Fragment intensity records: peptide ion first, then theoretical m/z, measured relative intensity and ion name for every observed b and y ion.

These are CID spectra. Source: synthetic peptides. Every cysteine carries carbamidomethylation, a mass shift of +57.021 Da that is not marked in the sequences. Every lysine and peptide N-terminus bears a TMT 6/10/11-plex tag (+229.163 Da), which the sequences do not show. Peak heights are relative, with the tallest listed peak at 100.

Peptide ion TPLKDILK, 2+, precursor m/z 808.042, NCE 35
{331.22, 14} "b1"
{376.28, 19} "y1"
{489.36, 8} "y2"
{507.32, 15} "b5²⁺"
{537.87, 3} "y5²⁺"
{541.35, 3} "b3"
{563.87, 8} "b6²⁺"
{602.44, 56} "y3"
{620.41, 5} "b7²⁺"
{642.94, 100} "y7²⁺"
{717.47, 13} "y4"
{898.61, 8} "b4"
{1013.64, 54} "b5"
{1074.73, 5} "y5"
{1126.72, 10} "b6"
{1187.81, 2} "y6"
{1239.81, 19} "b7"
{1284.87, 46} "y7"

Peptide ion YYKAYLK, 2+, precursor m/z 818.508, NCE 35
{376.28, 97} "y1"
{393.23, 30} "b1"
{489.36, 51} "y2"
{492.80, 11} "b4²⁺"
{540.86, 16} "y5²⁺"
{556.30, 25} "b2"
{574.33, 47} "b5²⁺"
{622.39, 82} "y6²⁺"
{630.87, 36} "b6²⁺"
{652.42, 73} "y3"
{723.46, 87} "y4"
{913.55, 100} "b3"
{984.59, 53} "b4"
{1080.72, 51} "y5"
{1147.66, 76} "b5"
{1243.78, 72} "y6"
{1260.74, 89} "b6"

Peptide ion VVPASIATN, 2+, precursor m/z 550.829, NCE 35
{234.11, 42} "y2"
{305.15, 42} "y3"
{329.24, 5} "b1"
{418.23, 21} "y4"
{428.31, 53} "b2"
{505.26, 11} "y5"
{525.36, 11} "b3"
{596.40, 5} "b4"
{673.35, 26} "y7"
{683.43, 21} "b5"
{796.51, 100} "b6"
{867.55, 100} "b7"
{968.60, 16} "b8"

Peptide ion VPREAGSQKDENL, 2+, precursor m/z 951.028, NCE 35
{329.24, 4} "b1"
{582.39, 1} "b3"
{706.42, 6} "b9²⁺"
{711.44, 3} "b4"
{763.94, 100} "b10²⁺"
{782.47, 2} "b5"
{786.91, 11} "y12²⁺"
{828.46, 12} "b11²⁺"
{839.49, 1} "b6"
{847.47, 2} "y5"
{885.48, 34} "b12²⁺"
{926.53, 1} "b7"
{1054.58, 2} "b8"
{1062.56, 1} "y7"
{1119.58, 2} "y8"
{1190.62, 5} "y9"
{1319.66, 1} "y10"
{1572.82, 6} "y12"

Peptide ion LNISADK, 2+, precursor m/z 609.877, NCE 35
{343.25, 21} "b1"
{376.28, 100} "y1"
{457.30, 40} "b2"
{491.30, 10} "y2"
{562.34, 14} "y3"
{570.38, 26} "b3"
{649.37, 48} "y4"
{657.41, 14} "b4"
{728.45, 8} "b5"
{762.46, 17} "y5"
{843.48, 85} "b6"
{876.50, 39} "y6"

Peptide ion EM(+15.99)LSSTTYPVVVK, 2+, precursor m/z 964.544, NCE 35
{359.21, 1} "b1"
{376.28, 4} "y1"
{475.34, 4} "y2"
{574.41, 3} "y3"
{619.33, 1} "b3"
{706.36, 1} "b4"
{770.53, 10} "y5"
{894.44, 1} "b6"
{933.60, 100} "y6"
{995.49, 2} "b7"
{1034.64, 2} "y7"
{1135.69, 2} "y8"
{1158.56, 5} "b8"
{1222.72, 1} "y9"
{1309.76, 2} "y10"
{1354.68, 1} "b10"
{1453.74, 2} "b11"
{1552.81, 3} "b12"

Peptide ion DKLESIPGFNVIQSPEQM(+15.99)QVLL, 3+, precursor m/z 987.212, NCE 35
{345.20, 10} "b1"
{472.31, 13} "y4"
{516.31, 17} "b5²⁺"
{572.85, 65} "b6²⁺"
{621.38, 2} "b7²⁺"
{649.89, 4} "b8²⁺"
{702.46, 2} "b2"
{723.42, 21} "b9²⁺"
{747.41, 6} "y6"
{780.45, 10} "b10²⁺"
{815.54, 2} "b3"
{829.98, 56} "b11²⁺"
{876.45, 4} "y7"
{886.52, 71} "b12²⁺"
{944.58, 44} "b4"
{950.55, 100} "b13²⁺"
{973.50, 15} "y8"
{994.07, 21} "b14²⁺"
{1031.61, 2} "b5"
{1042.59, 4} "b15²⁺"
{1060.53, 44} "y9"
{1107.11, 23} "b16²⁺"
{1144.70, 12} "b6"
{1171.14, 12} "b17²⁺"
{1188.59, 19} "y10"
{1244.66, 13} "b18²⁺"
{1301.68, 13} "y11"
{1308.22, 6} "y21²⁺"
{1308.69, 15} "b19²⁺"
{1358.22, 35} "b20²⁺"
{1400.75, 4} "y12"
{1514.79, 4} "y13"
{1815.93, 25} "y16"

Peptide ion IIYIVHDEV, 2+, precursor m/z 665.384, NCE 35
{343.25, 3} "b1"
{456.34, 4} "b2"
{484.81, 25} "b6²⁺"
{499.21, 33} "y4"
{542.32, 70} "b7²⁺"
{598.28, 8} "y5"
{606.84, 100} "b8²⁺"
{619.40, 7} "b3"
{711.37, 1} "y6"
{732.49, 20} "b4"
{831.55, 46} "b5"
{874.43, 3} "y7"
{968.61, 3} "b6"
{987.51, 3} "y8"